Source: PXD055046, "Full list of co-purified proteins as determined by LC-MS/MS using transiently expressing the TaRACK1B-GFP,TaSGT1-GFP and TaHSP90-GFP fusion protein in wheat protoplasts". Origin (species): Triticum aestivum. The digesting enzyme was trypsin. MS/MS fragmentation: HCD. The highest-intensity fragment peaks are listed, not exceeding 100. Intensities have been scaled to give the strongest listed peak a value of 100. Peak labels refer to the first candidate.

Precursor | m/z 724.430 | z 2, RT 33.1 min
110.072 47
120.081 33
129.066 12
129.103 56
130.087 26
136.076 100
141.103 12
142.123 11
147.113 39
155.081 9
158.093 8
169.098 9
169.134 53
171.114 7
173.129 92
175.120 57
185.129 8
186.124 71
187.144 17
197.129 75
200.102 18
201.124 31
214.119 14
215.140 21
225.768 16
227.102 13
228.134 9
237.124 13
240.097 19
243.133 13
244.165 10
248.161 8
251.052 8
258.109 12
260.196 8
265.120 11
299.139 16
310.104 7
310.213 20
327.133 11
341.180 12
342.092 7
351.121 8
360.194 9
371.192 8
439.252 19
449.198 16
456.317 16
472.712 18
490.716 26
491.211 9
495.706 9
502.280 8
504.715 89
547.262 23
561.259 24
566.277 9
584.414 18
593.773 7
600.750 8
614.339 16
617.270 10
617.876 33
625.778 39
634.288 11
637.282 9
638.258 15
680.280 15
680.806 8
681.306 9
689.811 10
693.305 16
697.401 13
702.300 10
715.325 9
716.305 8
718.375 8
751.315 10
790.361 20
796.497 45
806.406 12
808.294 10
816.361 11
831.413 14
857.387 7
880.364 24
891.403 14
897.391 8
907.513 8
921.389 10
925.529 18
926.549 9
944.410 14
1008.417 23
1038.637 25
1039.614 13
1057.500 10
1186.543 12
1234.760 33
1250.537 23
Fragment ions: 147.11: y1, 260.20: y2, 456.32: y4, 584.41: y5, 796.50: y7, 925.53: y8, 1038.64: y9, 1234.76: y11, 617.88: y11²⁺, 214.12: b2, 129.10: y1-H2O, 130.09: y1-NH3, 907.51: y8-H2O, 186.12: a2
Sequence: NVPVIEPDKPVIK
Certainty: 0.99
Theoretical neutral mass: 1446.8446 Da
Measured neutral mass: 1446.845 Da